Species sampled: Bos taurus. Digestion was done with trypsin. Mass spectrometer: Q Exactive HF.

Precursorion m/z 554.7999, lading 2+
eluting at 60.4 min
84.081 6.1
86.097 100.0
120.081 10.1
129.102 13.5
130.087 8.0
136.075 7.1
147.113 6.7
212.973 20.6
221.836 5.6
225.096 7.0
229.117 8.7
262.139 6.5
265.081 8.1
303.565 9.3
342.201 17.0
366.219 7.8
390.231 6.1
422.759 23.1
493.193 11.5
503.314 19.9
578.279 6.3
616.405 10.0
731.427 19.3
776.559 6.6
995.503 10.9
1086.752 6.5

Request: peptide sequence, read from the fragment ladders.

In neutral form, the 2+ precursor at m/z 554.7999 has a mass of 1107.585 Da.

The y series is read from the C-terminus and starts from water plus a proton (19.018):
y1 147.113: +128.095 = K
y2 262.139: +115.026 = D
y3 390.231: +128.092 = K
y4 503.314: +113.083 = L/I
y5 616.405: +113.091 = L/I
y6 731.427: +115.022 = D
y(n) 995.503: +264.076 = a stretch that the mass alone does not identify
Interval from the last y ion to the full peptide (MH+): 113.09 = L/I

b ladder, starting at 1.007 for a proton, read from the N-terminus:
b(n) 265.081: +264.074 = a stretch that the mass alone does not identify
b(n) 493.193: +228.112 = a gap that fits D + L/I, or E + V, or M + P (order open)

Between the cleavages of b 265.081 and y 995.503, by the precursor mass: 150.98 = C(+47.98)
Between the cleavages of b 265.081 and y 731.427, by the precursor mass: 113.09 = L/I

It matches IC[+47.9847]LDILKDK, which is 1107.585 Da by calculation. The ladders do not distinguish L from I.

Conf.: probable
Explained peaks: 147.113 y1; 262.139 y2; 390.231 y3; 503.314 y4; 616.405 y5; 731.427 y6; 366.219 y6++; 422.759 y7++; 995.503 y8; 265.081 b2; 493.193 b4; 129.102 y1-H2O; 130.087 y1-NH3; 229.117 internal LD; 342.201 internal LDI; 84.081 imm(K-NH3); 86.097 imm(L/I)